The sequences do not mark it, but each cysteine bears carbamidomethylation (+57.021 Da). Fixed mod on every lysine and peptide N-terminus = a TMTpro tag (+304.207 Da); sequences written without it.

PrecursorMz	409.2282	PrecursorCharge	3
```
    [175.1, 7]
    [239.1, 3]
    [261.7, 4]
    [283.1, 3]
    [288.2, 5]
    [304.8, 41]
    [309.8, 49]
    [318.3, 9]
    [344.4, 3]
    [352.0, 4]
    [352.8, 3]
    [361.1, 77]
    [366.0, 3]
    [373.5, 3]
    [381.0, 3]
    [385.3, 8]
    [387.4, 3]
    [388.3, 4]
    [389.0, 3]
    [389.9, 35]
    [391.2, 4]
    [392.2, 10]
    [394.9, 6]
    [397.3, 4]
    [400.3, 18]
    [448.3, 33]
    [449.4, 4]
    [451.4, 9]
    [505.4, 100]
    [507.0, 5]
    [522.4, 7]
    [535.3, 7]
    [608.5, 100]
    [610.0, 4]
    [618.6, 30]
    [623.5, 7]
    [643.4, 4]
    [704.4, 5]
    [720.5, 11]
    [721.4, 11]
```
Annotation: {"175.1": "y(1) +R", "288.2": "y(2) +L", "448.3": "y(3) +C", "608.5": "y(4) +C", "304.8": "y(4)++", "721.4": "y(5) +L", "361.1": "y(5)++", "392.2": "b(1) +S", "505.4": "b(2) +I", "618.6": "b(3) +L", "309.8": "b(3)++", "389.9": "b(4)++ +C", "704.4": "y(5)-NH3", "449.4": "y(3) iso1"}
Sequences that fit:
1) SILCCLR	0.95
PTMs: only the fixed ones | Formula: C45[13C]7H93N13[15N]2O14S2 | Calculated mass: 1224.6643 Da | Error: -1.3 ppm | Intensity explained: 78% | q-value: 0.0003 | Precursor neutral mass: 1224.663 Da | Residues the ladder does not order: none

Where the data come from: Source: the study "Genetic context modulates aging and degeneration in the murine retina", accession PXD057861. Sample source (organism): Mus musculus. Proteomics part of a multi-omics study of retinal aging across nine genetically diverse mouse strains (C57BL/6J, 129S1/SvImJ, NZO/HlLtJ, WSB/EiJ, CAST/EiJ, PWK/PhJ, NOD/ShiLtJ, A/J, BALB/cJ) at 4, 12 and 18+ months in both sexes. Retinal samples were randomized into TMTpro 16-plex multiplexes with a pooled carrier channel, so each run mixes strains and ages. The sample: material: retina; mixed conditions: nine mouse strains at 4, 12 and 18 months, both sexes, plus pooled carrier channel. The protein sample was treated with trypsin for digestion. Recorded with CID fragmentation (instrument: Orbitrap Eclipse). Fragments were measured at unit resolution, so match them within 0.5 m/z.